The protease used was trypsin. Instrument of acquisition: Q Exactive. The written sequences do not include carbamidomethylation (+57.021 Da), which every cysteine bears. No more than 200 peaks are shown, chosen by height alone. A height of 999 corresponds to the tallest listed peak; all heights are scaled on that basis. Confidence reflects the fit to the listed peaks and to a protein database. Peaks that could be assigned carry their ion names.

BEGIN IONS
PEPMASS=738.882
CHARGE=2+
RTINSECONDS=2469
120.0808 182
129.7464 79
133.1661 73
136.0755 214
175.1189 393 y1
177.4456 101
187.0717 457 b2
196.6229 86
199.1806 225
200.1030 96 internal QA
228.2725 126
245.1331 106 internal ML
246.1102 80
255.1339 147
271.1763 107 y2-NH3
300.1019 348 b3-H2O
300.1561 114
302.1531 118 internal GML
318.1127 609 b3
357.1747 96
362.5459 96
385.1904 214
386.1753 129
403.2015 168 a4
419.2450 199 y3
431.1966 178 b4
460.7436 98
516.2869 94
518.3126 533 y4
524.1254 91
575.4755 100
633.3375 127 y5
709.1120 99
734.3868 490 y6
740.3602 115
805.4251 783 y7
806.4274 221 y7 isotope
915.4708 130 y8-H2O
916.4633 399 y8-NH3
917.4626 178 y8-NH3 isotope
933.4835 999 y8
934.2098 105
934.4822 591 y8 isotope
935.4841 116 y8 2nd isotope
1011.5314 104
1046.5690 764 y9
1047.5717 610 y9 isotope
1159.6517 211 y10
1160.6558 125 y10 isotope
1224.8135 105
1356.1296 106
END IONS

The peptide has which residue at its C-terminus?
That is arginine (R).

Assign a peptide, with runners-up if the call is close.
EGMLLQATDVMLR, probability 99%

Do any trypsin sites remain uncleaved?
Count: 0.

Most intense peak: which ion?
The peak at m/z 933.4835 is assigned to y8, which represents the last 8 residues (QATDVMLR), charge 1+.